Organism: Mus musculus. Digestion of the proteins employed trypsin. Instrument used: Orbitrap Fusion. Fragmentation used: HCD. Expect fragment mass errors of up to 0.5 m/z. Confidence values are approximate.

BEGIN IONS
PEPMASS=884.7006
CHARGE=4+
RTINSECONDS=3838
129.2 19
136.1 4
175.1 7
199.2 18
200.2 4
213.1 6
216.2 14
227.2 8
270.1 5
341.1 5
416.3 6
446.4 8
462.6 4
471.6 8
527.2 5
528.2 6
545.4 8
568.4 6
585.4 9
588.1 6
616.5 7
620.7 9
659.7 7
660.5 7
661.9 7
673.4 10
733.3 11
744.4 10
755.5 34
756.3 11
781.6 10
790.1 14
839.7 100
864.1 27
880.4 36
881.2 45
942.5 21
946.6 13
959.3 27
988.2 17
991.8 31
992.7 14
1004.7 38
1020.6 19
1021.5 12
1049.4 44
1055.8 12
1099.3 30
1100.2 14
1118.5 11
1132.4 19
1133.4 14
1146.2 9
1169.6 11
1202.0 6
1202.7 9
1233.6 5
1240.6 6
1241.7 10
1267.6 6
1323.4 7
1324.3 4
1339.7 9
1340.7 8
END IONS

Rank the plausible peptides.
GERLNQDQLDAVSKYQEVTNNLEFAKELQR
Certainty: almost certain
Lower-ranked matches: none

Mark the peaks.
175.1 -> y1+ +R, 416.3 -> y3+ +LQ, 545.4 -> y4+ +E, 673.4 -> y5+ +K, 744.4 -> y6+ +A, 446.4 -> y7++ +F, 1020.6 -> y8+ +E, 781.6 -> y13++, 991.8 -> y16++ +YQE, 1055.8 -> y17++ +K, 1099.3 -> y18++ +S, 733.3 -> y18+++, 790.1 -> y20+++ +AV, 1241.7 -> y21++ +D, 471.6 -> b8++, 1169.6 -> b10+ +LD, 585.4 -> b10++, 1240.6 -> b11+ +A, 620.7 -> b11++, 1339.7 -> b12+ +V, 988.2 -> b17++, 1202.0 -> b21++, 839.7 -> b22+++ +L, 1323.4 -> b23++ +E, 527.2 -> y4-H2O+, 880.4 -> p-H2O++++, 136.1 -> imm(Y), 1021.5 -> y8+ isotope, 1340.7 -> b12+ isotope

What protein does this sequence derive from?
Caprin-1 (Caprin1, Q60865), residues 83 to 112.

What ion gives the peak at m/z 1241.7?
Peak at m/z 1241.7, assigned y21++: the last 21 residues (DAVSKYQEVTNNLEFAKELQR), charge 2+.